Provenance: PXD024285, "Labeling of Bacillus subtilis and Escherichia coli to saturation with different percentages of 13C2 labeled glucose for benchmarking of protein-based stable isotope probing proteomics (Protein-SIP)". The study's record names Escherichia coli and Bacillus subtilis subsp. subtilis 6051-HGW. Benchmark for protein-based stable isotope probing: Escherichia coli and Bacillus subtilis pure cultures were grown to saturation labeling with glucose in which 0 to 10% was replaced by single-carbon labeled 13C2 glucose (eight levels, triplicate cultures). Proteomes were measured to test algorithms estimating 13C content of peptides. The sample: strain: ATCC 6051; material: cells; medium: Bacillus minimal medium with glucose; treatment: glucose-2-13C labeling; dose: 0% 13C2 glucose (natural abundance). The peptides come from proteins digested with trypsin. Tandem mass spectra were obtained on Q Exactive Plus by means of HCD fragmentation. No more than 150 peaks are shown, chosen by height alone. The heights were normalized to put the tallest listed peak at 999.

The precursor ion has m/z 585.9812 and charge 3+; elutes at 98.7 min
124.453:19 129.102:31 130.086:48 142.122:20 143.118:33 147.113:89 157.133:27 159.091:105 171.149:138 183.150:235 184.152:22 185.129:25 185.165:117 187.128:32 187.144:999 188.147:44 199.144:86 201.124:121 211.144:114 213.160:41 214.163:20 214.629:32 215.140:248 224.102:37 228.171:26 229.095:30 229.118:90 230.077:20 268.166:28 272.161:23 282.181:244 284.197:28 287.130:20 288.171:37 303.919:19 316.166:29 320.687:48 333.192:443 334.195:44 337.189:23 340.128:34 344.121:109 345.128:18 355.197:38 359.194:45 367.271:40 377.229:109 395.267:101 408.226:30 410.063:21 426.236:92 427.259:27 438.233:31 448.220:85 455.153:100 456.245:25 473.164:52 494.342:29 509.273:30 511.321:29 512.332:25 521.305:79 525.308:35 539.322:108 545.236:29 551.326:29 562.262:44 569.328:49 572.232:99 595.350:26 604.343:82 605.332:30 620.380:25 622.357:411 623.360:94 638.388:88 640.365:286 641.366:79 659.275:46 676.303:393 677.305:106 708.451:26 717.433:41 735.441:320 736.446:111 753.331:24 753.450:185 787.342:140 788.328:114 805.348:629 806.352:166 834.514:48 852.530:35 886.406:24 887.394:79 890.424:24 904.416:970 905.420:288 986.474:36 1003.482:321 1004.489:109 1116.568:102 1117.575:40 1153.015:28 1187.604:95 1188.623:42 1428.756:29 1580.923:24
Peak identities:
ion	m/z
y1 +K	147.113
y2 +W	333.192
y3 +D	448.220
y4 +N	562.262
y5 +N	676.303
y6 +E	805.348
y7 +V	904.416
y8 +V	1003.482
y9 +L	1116.568
y10 +A	1187.604
b2 +TL	215.140
b3 +G	272.161
b4 +S	359.194
b5 +P	456.245
b6 +I	569.328
b7 +A	640.365
b8 +L	753.450
b9 +V	852.530
y1-H2O	129.102
y1-NH3	130.086
y2-NH3	316.166
y4-NH3	545.236
y5-NH3	659.275
y6-H2O	787.342
y6-NH3	788.328
y7-H2O	886.406
y7-NH3	887.394
b5-H2O	438.233
b6-H2O	551.326
b7-H2O	622.357
b8-H2O	735.441
b9-H2O	834.514
a2	187.144
int IA-CO	157.133
int VV-CO	171.149
int PI-CO	183.150
int IA	185.129
int LV-CO	185.165
int VV	199.144
int VE-CO	201.124
int PI	211.144
int LV	213.160
int NN	229.095
int VE	229.118
int ND	230.077
int PIA	282.181
int ALV	284.197
int NND	344.121
int LGSP	355.197
int PIAL	395.267
int ENND	473.164
W immonium	159.091
int PI-CO isotope	184.152
a2 isotope	188.147
y2 isotope	334.195
int NND isotope	345.128
b7-H2O isotope	623.360
b7 isotope	641.366
y5 isotope	677.305
b8-H2O isotope	736.446
y6 isotope	806.352
y7 isotope	905.420
y8 isotope	1004.489
y9 isotope	1117.575
Hits:
* TLGSPIALVVENNDWK, firm, 99%
Elemental formula: C79H126N20O25
Calculated mass: 1754.9203 Da
Mass error: +0.8 ppm
Intensity explained: 84%
Bond coverage: 14 of 15
From protein: Chorismate synthase (aroC, P31104)
Residues: 67-82
Organism: Bacillus subtilis
Observed mass: 1754.922 Da